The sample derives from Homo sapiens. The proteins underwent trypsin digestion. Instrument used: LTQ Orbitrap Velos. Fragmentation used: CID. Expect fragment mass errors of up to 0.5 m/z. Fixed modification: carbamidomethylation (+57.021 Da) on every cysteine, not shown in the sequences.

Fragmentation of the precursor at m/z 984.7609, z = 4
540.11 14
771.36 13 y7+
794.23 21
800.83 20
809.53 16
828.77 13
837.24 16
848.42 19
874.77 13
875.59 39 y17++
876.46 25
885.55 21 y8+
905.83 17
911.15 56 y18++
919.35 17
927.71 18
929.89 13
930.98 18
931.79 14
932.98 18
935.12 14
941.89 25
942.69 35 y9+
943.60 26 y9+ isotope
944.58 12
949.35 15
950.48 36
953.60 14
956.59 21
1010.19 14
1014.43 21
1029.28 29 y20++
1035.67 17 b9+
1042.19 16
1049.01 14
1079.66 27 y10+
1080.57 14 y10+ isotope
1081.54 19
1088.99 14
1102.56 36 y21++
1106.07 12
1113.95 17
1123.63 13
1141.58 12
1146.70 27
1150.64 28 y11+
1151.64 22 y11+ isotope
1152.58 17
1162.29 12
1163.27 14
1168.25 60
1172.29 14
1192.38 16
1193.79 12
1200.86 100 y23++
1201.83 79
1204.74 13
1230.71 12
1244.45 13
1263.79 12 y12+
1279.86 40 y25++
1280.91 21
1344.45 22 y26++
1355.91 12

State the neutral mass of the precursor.
It is 3935.014 Da, since (m/z − 1.00728) × 4 gives that value.

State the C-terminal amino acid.
R, arginine.

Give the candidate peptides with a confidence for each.
DAIK(+8.01)PNLM(+15.99)QTLEGTPVFVHAGPFANIAHGNSSIIADR(+10.01) (prob. 99%)

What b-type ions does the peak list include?
b9.

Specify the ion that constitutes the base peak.
m/z 1200.86 is due to y23++, that is, the last 23 residues (PVFVHAGPFANIAHGNSSIIADR), charge 2+.

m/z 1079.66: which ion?
At m/z 1079.66 the ion is y10+, which denotes the last 10 residues (HGNSSIIADR), charge 1+.

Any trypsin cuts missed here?
No, none.